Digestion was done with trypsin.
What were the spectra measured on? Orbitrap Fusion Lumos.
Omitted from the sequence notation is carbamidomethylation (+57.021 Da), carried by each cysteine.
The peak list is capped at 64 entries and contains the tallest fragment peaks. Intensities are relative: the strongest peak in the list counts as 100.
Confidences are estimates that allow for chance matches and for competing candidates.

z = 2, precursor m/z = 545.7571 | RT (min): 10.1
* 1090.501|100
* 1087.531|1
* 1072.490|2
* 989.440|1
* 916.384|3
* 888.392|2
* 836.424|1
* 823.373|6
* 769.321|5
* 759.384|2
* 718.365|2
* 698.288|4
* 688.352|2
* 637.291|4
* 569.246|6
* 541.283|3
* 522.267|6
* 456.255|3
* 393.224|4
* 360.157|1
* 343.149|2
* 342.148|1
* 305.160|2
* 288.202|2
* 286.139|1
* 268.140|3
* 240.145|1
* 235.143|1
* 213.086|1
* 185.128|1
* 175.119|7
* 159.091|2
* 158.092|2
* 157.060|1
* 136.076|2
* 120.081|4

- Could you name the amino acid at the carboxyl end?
  The residue is arginine (R).

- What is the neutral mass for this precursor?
  The calculation (m/z − 1.00728) × 2 returns 1089.500 Da.

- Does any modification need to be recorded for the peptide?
  Yes, the peptide bears cyclisation to pyroglutamate on the N-terminus.

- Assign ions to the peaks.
  imm(F) = 120.081, y1-NH3 = 158.092, imm(W) = 159.091, y1 = 175.119, a2 = 240.145, b2 = 268.140, y2-NH3 = 305.160, y3 = 393.224, y4 = 522.267, b4 = 569.246, y5 = 637.291, b5 = 698.288, b6 = 769.321, y6 = 823.373, a7 = 888.392, b7 = 916.384, p = 1090.501

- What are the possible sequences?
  {"(pyro)-QRWDEAFR": "99%"}